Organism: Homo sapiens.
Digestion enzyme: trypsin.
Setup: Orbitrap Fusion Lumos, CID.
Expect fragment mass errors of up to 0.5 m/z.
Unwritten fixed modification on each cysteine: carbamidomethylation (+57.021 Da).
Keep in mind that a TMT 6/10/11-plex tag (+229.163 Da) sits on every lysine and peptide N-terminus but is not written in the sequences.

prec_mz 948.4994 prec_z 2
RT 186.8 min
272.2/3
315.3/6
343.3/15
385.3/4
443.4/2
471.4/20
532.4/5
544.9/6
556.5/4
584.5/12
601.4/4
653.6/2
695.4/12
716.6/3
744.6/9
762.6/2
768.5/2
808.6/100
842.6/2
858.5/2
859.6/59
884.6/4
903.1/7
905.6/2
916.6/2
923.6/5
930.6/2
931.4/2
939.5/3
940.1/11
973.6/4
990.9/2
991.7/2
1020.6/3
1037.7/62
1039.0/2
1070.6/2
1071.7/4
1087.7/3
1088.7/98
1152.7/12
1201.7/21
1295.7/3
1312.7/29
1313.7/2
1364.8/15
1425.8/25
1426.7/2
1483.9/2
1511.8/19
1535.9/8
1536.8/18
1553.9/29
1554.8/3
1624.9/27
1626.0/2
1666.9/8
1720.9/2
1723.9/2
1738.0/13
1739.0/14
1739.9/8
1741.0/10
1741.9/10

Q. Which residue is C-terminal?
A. Arginine, R.

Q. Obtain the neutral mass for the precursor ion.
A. 1894.984 Da, where the mass equals 2 times (m/z − 1.00728).

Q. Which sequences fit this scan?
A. IQLCDNDIYFIPR - 0.99

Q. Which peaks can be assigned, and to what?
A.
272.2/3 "y(2)"
315.3/6 "a(1)"
343.3/15 "b(1)"
385.3/4 "y(3)"
443.4/2 "a(2)"
471.4/20 "b(2)"
532.4/5 "y(4)"
544.9/6 "unknown"
556.5/4 "a(3)"
584.5/12 "b(3)"
601.4/4 "unknown"
653.6/2 "unknown"
695.4/12 "y(5)"
716.6/3 "a(4)"
744.6/9 "b(4)"
762.6/2 "unknown"
768.5/2 "y(12)-H2O++"
808.6/100 "y(6)"
842.6/2 "b(5)-NH3"
858.5/2 "unknown"
859.6/59 "b(5)"
884.6/4 "unknown"
903.1/7 "unknown"
905.6/2 "y(7)-H2O"
916.6/2 "unknown"
923.6/5 "y(7)"
930.6/2 "unknown"
931.4/2 "unknown"
939.5/3 "p-H2O++"
940.1/11 "unknown"
973.6/4 "b(6)"
990.9/2 "unknown"
991.7/2 "unknown"
1020.6/3 "y(8)-NH3"
1037.7/62 "y(8)"
1039.0/2 "unknown"
1070.6/2 "b(7)-H2O"
1071.7/4 "b(7)-NH3"
1087.7/3 "unknown"
1088.7/98 "b(7)"
1152.7/12 "y(9)"
1201.7/21 "b(8)"
1295.7/3 "y(10)-NH3"
1312.7/29 "y(10)"
1313.7/2 "y(10) M+1"
1364.8/15 "b(9)"
1425.8/25 "y(11)"
1426.7/2 "y(11) M+1"
1483.9/2 "unknown"
1511.8/19 "b(10)"
1535.9/8 "y(12)-H2O"
1536.8/18 "y(12)-NH3"
1553.9/29 "y(12)"
1554.8/3 "y(12) M+1"
1624.9/27 "b(11)"
1626.0/2 "b(11) M+1"
1666.9/8 "unknown"
1720.9/2 "unknown"
1723.9/2 "unknown"
1738.0/13 "unknown"
1739.0/14 "unknown"
1739.9/8 "unknown"
1741.0/10 "unknown"
1741.9/10 "unknown"

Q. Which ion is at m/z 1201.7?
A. The ion b(8) gives the peak at m/z 1201.7; it corresponds to the first 8 residues (IQLCDNDI), charge 1+.

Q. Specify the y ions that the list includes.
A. y2, y3, y4, y5, y6, y7, y8, y9, y10, y11 and y12.

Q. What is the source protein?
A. Lysine-specific demethylase 9 (RSBN1, Q5VWQ0), residues 668 to 680.